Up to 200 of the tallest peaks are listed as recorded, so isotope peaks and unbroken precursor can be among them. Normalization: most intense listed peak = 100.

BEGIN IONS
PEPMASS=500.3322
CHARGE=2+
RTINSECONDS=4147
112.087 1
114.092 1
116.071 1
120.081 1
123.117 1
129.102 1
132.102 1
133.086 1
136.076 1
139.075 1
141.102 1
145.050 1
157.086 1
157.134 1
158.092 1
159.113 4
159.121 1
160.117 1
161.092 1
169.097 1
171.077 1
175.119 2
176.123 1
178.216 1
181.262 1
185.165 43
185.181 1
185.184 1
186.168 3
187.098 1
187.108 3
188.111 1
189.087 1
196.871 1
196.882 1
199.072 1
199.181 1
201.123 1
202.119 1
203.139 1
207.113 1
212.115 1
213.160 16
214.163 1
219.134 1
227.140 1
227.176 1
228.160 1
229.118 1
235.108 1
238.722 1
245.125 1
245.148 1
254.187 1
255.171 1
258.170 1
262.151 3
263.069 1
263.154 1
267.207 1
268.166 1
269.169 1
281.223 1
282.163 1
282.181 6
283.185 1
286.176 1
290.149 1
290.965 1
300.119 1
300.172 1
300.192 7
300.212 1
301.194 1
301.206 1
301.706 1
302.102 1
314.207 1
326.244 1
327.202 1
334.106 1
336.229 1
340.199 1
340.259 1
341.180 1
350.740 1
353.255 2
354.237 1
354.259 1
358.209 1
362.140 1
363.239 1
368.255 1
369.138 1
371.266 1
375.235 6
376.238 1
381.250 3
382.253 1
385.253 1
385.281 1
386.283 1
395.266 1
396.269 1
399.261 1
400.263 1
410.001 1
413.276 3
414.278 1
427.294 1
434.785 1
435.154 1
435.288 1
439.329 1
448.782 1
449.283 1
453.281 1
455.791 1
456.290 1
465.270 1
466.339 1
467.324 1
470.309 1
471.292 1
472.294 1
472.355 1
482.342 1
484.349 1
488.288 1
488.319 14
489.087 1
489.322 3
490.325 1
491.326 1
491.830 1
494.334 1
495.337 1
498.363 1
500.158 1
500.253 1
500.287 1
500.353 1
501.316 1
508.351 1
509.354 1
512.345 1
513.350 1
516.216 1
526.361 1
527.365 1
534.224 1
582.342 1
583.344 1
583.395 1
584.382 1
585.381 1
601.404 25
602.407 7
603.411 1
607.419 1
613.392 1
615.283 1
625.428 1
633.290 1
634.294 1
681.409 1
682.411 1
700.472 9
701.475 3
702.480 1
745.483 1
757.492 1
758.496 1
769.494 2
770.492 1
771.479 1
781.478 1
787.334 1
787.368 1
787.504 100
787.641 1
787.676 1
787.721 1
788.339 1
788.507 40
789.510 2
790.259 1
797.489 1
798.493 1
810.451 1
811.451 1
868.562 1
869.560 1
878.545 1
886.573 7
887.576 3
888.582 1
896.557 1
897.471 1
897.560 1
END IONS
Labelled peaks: y1 = 175.119, y2 = 262.151, y3 = 375.235, y4 = 488.319, y5 = 601.404, y5^2 = 301.206, y6 = 700.472, y6^2 = 350.740, y7 = 787.504, y8 = 886.573, b2 = 213.160, b3 = 300.192, b4 = 399.261, b5 = 512.345, b6 = 625.428, y1-NH3 = 158.092, y2-NH3 = 245.125, y3-NH3 = 358.209, y4-H2O = 470.309, y4-NH3 = 471.292, y5-H2O = 583.395, y5-NH3 = 584.382, y7-H2O = 769.494, y7-H2O^2 = 385.253, y8-H2O = 868.562, y8-H2O^2 = 434.785, b3-H2O = 282.181, b4-H2O = 381.250, b5-H2O = 494.334, b6-H2O = 607.419, a2 = 185.165, a4 = 371.266, a5 = 484.349, precursor-H2O^2 = 491.326, internal-VS-CO = 159.113, internal-VS-H2O = 169.097, internal-VS = 187.108, internal-IL-CO = 199.181, internal-IS = 201.123, internal-IL = 227.176, internal-VSV-H2O = 268.166, internal-VSV = 286.176, internal-LIS = 314.207, internal-VIL = 326.244, internal-ILI = 340.259, internal-SVIL = 413.276, internal-ILIS = 427.294, internal-VILI = 439.329, Imm-R-NH3 = 112.087, internal-VS-CO iso1 = 160.117, y1 iso1 = 176.123, a2 iso1 = 186.168, internal-VS iso1 = 188.111, b2 iso1 = 214.163, y2 iso1 = 263.154, internal-VSV-H2O iso1 = 269.169, b3-H2O iso1 = 283.185, b3 iso1 = 301.194, y5^2 iso1 = 301.706, y3 iso1 = 376.238, b4-H2O iso1 = 382.253, b4 iso1 = 400.263, internal-SVIL iso1 = 414.278, y8-H2O^2 iso1 = 435.288, y4-NH3 iso1 = 472.294, y4 iso1 = 489.322, y4 iso2 = 490.325, precursor-H2O^2 iso1 = 491.830, b5-H2O iso1 = 495.337, b5 iso1 = 513.350, y5-NH3 iso1 = 585.381, y5 iso1 = 602.407, y5 iso2 = 603.411, y6 iso1 = 701.475, y6 iso2 = 702.480, y7-H2O iso1 = 770.492, y8-H2O iso1 = 869.560, y8 iso1 = 887.576, y8 iso2 = 888.582
Putative IDs:
#1 LVSVILISR	0.99
Modified residues: none; Formula: C46H86N12O12; Monoisotopic mass: 998.6488 Da; Precursor error: +1.0 ppm; Intensity explained: 80%; Neutral mass: 998.650 Da; Order taken from the database: none

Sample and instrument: Sample: Homo sapiens. The sample: extract: HLA-I bound peptides (immunoprecipitation). Which protease was used? None; the peptides were measured undigested. The mass spectrometer used was Orbitrap Fusion Lumos, with HCD as the fragmentation method.